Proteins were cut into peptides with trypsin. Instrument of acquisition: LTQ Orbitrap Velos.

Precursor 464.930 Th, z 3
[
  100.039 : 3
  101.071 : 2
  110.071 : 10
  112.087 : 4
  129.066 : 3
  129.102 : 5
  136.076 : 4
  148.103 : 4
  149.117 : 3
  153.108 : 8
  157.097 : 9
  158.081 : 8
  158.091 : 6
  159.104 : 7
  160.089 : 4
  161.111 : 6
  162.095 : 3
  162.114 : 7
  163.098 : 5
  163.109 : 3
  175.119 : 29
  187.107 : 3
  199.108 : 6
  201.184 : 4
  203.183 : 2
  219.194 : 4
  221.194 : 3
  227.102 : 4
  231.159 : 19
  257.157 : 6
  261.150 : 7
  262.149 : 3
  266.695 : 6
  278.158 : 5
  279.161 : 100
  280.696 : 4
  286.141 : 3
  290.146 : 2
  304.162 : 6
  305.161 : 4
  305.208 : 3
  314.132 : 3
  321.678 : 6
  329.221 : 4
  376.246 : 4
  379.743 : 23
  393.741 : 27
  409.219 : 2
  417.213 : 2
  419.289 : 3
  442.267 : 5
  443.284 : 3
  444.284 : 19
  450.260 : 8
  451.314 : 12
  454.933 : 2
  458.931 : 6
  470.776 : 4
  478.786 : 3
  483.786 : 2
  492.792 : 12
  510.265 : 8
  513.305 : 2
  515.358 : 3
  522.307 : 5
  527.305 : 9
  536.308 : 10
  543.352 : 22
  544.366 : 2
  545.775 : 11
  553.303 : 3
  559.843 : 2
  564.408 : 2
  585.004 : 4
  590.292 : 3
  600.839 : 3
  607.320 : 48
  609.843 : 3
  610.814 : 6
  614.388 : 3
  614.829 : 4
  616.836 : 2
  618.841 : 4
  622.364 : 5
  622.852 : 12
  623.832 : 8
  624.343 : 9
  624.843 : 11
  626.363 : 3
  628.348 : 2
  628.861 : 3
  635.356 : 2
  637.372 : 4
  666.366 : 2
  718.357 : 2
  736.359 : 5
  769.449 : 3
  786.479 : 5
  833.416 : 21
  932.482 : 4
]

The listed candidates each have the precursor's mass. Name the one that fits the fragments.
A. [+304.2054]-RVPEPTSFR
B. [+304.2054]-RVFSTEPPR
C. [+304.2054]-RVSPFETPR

A. A count of matched b and y ions gives 18 for A, 7 for B and 7 for C.

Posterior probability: 90%
Ion assignments:
- y1, 175.119
- y3, 409.219
- y4, 510.265
- y5, 607.320
- y5²⁺, 304.162
- y6, 736.359
- y7, 833.416
- y7²⁺, 417.213
- y8, 932.482
- b1²⁺, 231.159
- b2²⁺, 280.696
- b3²⁺, 329.221
- b4, 786.479
- b4²⁺, 393.741
- b5²⁺, 442.267
- b6²⁺, 492.792
- b7²⁺, 536.308
- b8²⁺, 609.843
- y1-NH3, 158.091
- y2-NH3, 305.161
- y5-NH3, 590.292
- y6-H2O, 718.357
- b2-NH3, 543.352
- b4-NH3, 769.449
- b6-H2O²⁺, 483.786
- b7-H2O²⁺, 527.305
- b8-H2O²⁺, 600.839
- parent-H2O³⁺, 458.931
- int PTS, 286.141
- imm R-NH3, 112.087